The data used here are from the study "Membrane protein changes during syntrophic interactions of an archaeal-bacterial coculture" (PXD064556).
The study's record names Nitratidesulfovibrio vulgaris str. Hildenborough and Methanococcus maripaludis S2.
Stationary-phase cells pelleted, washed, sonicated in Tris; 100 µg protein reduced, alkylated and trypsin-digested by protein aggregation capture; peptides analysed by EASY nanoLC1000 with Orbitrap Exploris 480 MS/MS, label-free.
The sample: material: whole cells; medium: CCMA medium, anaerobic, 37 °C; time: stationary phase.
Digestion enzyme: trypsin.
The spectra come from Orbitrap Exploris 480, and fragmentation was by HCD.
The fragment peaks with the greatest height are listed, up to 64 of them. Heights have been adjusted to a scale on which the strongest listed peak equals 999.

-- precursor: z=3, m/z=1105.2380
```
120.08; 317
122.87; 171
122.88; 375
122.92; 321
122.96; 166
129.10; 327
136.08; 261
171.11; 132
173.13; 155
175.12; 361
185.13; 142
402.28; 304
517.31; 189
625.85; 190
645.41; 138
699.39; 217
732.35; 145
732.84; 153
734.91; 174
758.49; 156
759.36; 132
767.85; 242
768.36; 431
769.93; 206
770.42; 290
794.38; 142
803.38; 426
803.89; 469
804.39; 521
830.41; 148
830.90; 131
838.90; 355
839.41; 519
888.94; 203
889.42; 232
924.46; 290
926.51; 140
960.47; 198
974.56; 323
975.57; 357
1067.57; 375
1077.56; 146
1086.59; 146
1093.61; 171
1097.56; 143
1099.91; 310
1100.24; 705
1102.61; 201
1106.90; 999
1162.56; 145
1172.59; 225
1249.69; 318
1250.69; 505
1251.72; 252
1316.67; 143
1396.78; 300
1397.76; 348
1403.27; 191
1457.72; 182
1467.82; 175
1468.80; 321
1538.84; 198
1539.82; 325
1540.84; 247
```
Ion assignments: 175.12 y1; 402.28 y3; 517.31 y4; 645.41 y5; 758.49 y6; 974.56 y8; 1102.61 y9; 1249.69 y10; 1396.78 y11; 1467.82 y12; 1538.84 y13; 769.93 y13++; 1162.56 b12; 732.35 b15++; 767.85 b16++; 803.38 b17++; 838.90 b18++; 1067.57 y20-H2O++; 759.36 b16-NH3++; 794.38 b17-H2O++; 1097.56 b23-H2O++; 120.08 imm. F; 768.36 b16++ isotope; 770.42 y13++ isotope; 803.89 b17++ isotope; 804.39 b17++ 2nd isotope; 839.41 b18++ isotope; 975.57 y8 isotope
Peptide candidates:
#1 DAGGSATAFRLDVSDAAAVAAFFQSEIKDKVR (almost certain, 99%)
Mods: none
Chemical formula: C145H229N41O48
Monoisotopic mass: 3312.6739 Da
Matched intensity: 46%
Backbone bonds with an ion: 16 of 31
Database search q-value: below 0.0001
Protein's organism: Nitratidesulfovibrio vulgaris
Precursor neutral mass: 3312.692 Da